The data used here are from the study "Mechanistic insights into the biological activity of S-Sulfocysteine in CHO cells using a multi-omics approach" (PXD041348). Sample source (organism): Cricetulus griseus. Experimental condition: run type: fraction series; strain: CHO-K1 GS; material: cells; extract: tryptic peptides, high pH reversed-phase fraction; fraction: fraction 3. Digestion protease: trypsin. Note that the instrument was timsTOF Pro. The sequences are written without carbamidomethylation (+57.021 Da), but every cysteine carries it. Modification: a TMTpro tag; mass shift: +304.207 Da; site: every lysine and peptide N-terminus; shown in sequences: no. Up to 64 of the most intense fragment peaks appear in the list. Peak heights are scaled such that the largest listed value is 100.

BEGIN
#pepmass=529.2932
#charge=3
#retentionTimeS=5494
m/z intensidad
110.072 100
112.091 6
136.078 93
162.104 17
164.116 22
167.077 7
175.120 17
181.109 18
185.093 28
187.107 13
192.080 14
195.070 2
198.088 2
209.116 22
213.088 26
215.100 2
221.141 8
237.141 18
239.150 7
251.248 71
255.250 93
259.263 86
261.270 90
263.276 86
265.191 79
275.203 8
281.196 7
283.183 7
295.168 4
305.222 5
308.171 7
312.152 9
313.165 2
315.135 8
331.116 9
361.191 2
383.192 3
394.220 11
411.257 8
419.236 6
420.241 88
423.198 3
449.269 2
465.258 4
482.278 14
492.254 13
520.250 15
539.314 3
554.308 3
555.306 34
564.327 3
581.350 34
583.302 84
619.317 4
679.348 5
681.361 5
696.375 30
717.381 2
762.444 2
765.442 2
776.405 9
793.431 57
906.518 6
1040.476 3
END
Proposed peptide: DYPLPDVAHVR (prob. 0.99)
Formula: C66[13C]7H113N17[15N]2O20 | Calculated mass: 1584.8585 Da | Bond coverage: 8 of 10 | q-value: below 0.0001 | From protein: Cytochrome c oxidase subunit 4 (LOC100770670, G3GRW1) | Position in protein: 43-53 | Protein's organism: Cricetulus griseus | Neutral mass: 1584.858 Da
Marked peaks: 175.120 [y1], 482.278 [y4], 581.350 [y5], 696.375 [y6], 906.518 [y8], 420.241 [b1], 583.302 [b2], 793.431 [b4], 394.220 [y3-NH3], 465.258 [y4-NH3], 564.327 [y5-NH3], 679.348 [y6-NH3], 776.405 [y7-NH3], 555.306 [a2], 765.442 [a4], 185.093 [int PD-CO], 187.107 [int DV-CO], 213.088 [int PD], 215.100 [int DV], 308.171 [int VAH], 312.152 [int PDV], 383.192 [int PDVA], 423.198 [int DVAH], 520.250 [int PDVAH], 619.317 [int PDVAHV], 110.072 [H immonium], 136.078 [Y immonium]